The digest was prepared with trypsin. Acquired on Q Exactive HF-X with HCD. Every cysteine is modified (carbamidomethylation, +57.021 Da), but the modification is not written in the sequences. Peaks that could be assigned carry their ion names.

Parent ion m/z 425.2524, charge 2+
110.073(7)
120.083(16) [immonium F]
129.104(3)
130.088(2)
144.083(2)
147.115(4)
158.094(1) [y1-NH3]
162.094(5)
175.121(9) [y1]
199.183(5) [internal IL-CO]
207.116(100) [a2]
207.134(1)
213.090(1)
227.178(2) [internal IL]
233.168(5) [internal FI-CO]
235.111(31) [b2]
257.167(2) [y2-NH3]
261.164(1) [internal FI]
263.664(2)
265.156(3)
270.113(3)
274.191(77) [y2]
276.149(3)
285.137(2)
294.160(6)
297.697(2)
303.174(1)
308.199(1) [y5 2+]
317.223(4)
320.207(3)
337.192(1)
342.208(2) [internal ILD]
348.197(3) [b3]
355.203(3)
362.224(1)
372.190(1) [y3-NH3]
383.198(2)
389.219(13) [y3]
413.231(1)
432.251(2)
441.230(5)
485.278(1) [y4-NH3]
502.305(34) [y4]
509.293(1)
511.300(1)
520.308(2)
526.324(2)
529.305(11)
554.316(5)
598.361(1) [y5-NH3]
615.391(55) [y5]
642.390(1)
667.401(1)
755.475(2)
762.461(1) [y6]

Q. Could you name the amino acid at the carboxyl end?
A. That is arginine (R).

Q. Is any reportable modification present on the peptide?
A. None to report.

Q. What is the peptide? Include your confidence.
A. SFILDVR
Reliability: 99%

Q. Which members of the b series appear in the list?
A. b2 and b3.

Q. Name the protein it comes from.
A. S41 family peptidase (MX635_11535, A0AAW8RC19, Carnobacterium divergens), residues 251 to 257; the same sequence is also encoded elsewhere (other genes: 1).

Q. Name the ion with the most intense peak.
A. Ion: a2. m/z: 207.116. Corresponds to the first 2 residues (SF), charge 1+, minus CO.